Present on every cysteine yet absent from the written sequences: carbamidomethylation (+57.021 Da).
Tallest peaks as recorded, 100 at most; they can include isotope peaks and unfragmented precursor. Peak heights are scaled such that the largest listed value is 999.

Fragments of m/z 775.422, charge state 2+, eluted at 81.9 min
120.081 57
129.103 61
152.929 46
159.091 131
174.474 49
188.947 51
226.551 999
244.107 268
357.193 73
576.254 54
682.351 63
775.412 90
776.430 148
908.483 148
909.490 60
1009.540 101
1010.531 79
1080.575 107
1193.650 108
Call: WGILATGGIAQTFSK
P(correct): 0.90
Next best: none found
PTMs: none; Theoretical neutral mass: 1548.8300 Da; Protein match: D-xylose 1-dehydrogenase (NADP(+), D-xylono-1,5-lactone-forming) (FOMPIDRAFT_153473, S8G5G5); Position in protein: 9-23; Residues whose order the peaks leave open: W1-G2, G7-K15
Peak assignments: Imm-F (120.081) | y1-H2O (129.103) | Imm-W (159.091) | b2 (244.107) | b3 (357.193) | y9 (908.483) | y9 13C (909.490) | y10 (1009.540) | y11 (1080.575) | y12 (1193.650)

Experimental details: Species of origin: Fomitopsis pinicola. Proteins were proteolysed with trypsin. Instrument used: Orbitrap Exploris 480.